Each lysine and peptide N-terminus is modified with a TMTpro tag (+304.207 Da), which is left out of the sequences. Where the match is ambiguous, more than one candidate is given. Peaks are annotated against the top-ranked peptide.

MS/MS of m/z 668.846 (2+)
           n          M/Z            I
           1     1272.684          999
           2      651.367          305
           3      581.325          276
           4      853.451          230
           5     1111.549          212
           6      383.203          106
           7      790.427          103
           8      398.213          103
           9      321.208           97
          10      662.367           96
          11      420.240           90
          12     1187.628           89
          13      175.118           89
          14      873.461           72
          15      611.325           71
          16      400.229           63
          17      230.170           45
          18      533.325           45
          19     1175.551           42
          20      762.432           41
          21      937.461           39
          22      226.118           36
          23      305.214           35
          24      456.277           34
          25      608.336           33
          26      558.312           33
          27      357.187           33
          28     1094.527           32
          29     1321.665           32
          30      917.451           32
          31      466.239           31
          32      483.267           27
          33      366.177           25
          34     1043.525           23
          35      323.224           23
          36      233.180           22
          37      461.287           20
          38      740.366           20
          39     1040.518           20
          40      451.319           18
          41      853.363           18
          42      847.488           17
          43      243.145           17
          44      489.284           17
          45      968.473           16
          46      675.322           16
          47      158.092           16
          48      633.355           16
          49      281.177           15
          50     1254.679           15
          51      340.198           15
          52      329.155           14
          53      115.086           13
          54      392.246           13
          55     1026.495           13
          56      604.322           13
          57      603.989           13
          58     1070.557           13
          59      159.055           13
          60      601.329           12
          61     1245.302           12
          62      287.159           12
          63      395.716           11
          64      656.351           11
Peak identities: 175.118 -> y(1), 400.229 -> y(3), 675.322 -> y(5), 917.451 -> y(7), 420.240 -> b(1), 533.325 -> b(2), 662.367 -> b(3), 790.427 -> b(4), 937.461 -> b(5), 158.092 -> y(1)-NH3, 383.203 -> y(3)-NH3, 483.267 -> y(4)-CH4SO, 611.325 -> y(5)-CH4SO, 740.366 -> y(6)-CH4SO, 853.451 -> y(7)-CH4SO, 873.461 -> b(5)-CH4SO, 392.246 -> a(1), 762.432 -> a(4), 305.214 -> whole tag
Best match: DLEQM[Oxidation]PQR, 99%
Mods: oxidation on M5
Formula: C49[13C]7H94N14[15N]2O19S
Intensity explained: 29%
Backbone bonds with an ion: 6 of 7
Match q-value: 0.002
Protein's organism: Mus musculus

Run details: Organism of origin: Mus musculus. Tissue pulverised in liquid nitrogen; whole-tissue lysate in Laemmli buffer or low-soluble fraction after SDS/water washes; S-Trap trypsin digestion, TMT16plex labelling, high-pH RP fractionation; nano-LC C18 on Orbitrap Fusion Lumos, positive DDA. Conditions of this sample: strain: C57BL/6J; genotype: wild type; mixed in run: ages 6, 15, 24 and 30 months. The protease used was trypsin. Spectra from Orbitrap Fusion Lumos.